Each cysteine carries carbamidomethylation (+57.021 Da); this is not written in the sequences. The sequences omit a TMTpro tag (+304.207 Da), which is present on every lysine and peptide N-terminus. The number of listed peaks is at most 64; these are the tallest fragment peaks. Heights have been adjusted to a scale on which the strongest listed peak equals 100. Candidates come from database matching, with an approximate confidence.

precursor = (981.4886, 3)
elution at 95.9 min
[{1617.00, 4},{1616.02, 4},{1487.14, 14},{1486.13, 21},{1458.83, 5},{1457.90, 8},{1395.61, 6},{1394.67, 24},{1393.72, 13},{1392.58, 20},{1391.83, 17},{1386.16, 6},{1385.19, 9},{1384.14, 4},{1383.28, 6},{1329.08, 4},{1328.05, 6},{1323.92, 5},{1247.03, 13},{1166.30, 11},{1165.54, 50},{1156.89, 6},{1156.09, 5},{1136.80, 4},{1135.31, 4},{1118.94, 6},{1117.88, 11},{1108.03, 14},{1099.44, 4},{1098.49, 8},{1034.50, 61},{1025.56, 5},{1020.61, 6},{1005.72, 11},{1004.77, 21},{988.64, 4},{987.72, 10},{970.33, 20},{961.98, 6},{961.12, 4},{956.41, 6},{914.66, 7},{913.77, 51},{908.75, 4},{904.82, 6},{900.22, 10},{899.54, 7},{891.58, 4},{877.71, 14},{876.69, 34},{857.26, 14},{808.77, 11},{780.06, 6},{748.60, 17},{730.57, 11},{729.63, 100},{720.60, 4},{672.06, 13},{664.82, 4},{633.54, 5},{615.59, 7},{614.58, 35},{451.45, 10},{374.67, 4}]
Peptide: GRDDCGTFEDTGPLLQFDYK (99%)
Mods: only the fixed ones
Formula: C117[13C]14H198N28[15N]4O42S
Calculated monoisotopic mass: 2941.4413 Da
Precursor error: +0.9 ppm
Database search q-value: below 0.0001
Source protein: Ribosomal RNA processing protein 1 homolog B (RRP1B, Q14684)
Location: 282-301
Ions assigned:
451.45 → y(1)
614.58 → y(2)
729.63 → y(3)
876.69 → y(4)
1004.77 → y(5)
1117.88 → y(6)
1328.05 → y(8)
664.82 → y(8) 2+
1486.13 → y(10)
1098.49 → y(16) 2+
633.54 → b(3)
748.60 → b(4)
908.75 → b(5)
672.06 → b(9) 2+
1457.90 → b(10)
780.06 → b(11) 2+
1616.02 → b(12)
808.77 → b(12) 2+
857.26 → b(13) 2+
913.77 → b(14) 2+
970.33 → b(15) 2+
1108.03 → b(17) 2+
1247.03 → b(19) 2+
987.72 → y(5)-NH3
891.58 → b(5)-NH3
961.12 → b(15)-H2O 2+
877.71 → y(4) M+1
988.64 → y(5)-NH3 M+1
1005.72 → y(5) M+1
1118.94 → y(6) M+1
1329.08 → y(8) M+1
1458.83 → b(10) M+1
1487.14 → y(10) M+1
1617.00 → b(12) M+1

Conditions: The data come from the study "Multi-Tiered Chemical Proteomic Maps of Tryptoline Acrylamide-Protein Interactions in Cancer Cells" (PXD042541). The sample was obtained from Homo sapiens. The sample: strain: Ramos; material: cells. The proteins underwent trypsin digestion. These are CID spectra. Fragments were measured at unit resolution, so match them within 0.5 m/z.